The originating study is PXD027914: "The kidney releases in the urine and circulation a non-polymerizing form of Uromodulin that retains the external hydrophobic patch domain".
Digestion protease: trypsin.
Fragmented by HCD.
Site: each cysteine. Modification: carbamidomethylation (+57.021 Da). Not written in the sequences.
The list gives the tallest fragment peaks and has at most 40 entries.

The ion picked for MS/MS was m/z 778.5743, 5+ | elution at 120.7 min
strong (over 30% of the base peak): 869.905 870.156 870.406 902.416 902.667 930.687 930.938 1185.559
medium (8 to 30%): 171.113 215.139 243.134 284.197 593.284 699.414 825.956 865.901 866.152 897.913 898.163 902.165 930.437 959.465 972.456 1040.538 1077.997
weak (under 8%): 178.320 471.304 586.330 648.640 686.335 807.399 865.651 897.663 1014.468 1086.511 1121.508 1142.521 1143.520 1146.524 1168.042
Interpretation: GLLEPTRLEAGCEQYDLHQDLQHPETFYMLER - very likely
Mods: only the fixed ones
Formula: C170H258N46O55S2
Monoisotopic mass: 3887.8247 Da
Mass error: +2.7 ppm
Bonds covered: 8 of 31
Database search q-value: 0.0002
Order taken from the database: G1-L2, E4-Q14, H18-H23, P24-E25, T26-R32
Fragment matches:
mz,ion
171.113,b2
284.197,b3
593.284,y9(2+)
648.640,y15(3+)
686.335,y16(3+)
959.465,y7
972.456,y15(2+)
1077.997,y17-NH3(2+)
1086.511,y17(2+)
1168.042,y18(2+)
1185.559,y9